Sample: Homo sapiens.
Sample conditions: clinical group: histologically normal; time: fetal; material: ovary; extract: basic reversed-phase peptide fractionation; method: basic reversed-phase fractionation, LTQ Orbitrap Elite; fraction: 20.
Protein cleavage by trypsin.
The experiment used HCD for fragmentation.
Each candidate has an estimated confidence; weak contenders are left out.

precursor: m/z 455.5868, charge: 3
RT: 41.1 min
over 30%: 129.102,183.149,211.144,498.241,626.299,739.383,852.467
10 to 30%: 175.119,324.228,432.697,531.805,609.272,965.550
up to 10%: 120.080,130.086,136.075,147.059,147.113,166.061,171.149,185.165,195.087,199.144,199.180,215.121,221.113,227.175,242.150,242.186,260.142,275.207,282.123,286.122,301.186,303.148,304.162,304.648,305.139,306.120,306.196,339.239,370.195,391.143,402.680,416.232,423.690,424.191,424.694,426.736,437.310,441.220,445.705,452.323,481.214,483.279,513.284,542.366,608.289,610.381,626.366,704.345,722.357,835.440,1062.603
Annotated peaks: 147.059 (a1), 175.119 (y1), 183.149 (int PI-CO), 195.087 (int GH), 199.180 (int IL-CO), 211.144 (int PI), 221.113 (y3^2), 227.175 (int IL), 242.150 (int LQ), 286.122 (b2-NH3), 303.148 (b2), 304.162 (y2), 304.648 (y5-H2O^2), 305.139 (y5-NH3^2), 324.228 (int PIL), 339.239 (int KPI), 370.195 (y6^2), 424.191 (y3-NH3), 426.736 (y7^2), 437.310 (int PILL), 441.220 (y3), 452.323 (int KPIL), 481.214 (y4-NH3), 483.279 (y8^2), 498.241 (y4), 513.284 (b4), 531.805 (y9^2), 608.289 (y5-H2O), 609.272 (y5-NH3), 626.299 (y5), 626.366 (b5), 722.357 (y6-NH3), 739.383 (y6), 835.440 (y7-NH3), 852.467 (y7), 965.550 (y8), 1062.603 (y9)
Top hit: (+43.01)-MKPILLQGHER (prob. 99%)
Precursor mass error: -0.6 ppm
Species: Homo sapiens